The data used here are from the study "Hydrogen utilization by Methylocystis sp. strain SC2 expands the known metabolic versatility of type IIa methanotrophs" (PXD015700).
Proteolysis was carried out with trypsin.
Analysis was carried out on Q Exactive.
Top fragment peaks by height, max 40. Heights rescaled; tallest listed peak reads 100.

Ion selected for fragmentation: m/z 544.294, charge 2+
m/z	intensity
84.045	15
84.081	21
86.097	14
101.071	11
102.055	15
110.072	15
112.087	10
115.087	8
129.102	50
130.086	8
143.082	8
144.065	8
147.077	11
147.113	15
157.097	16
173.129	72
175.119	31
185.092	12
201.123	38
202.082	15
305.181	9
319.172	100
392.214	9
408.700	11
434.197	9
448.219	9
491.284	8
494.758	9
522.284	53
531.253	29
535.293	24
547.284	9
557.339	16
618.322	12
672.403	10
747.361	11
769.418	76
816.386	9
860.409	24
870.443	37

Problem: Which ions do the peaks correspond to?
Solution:
112.09 immonium R-NH3
173.13 a2
175.12 y1
201.12 b2
319.17 y3
434.20 y4
531.25 y5
535.29 parent-H2O²⁺
557.34 b5
769.42 b7
870.44 y8-NH3

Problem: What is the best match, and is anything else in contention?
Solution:
1. TVTVRPDGSR	near certain

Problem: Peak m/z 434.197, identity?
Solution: mz=434.197; ion=y4; description=the last 4 residues (DGSR), charge 1+

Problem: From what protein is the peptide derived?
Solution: SPOR domain-containing protein (LMG27198_26470, A0A9W6GVI1, Methylocystis echinoides), residues 308 to 317 (other genes whose proteins hold it: 2).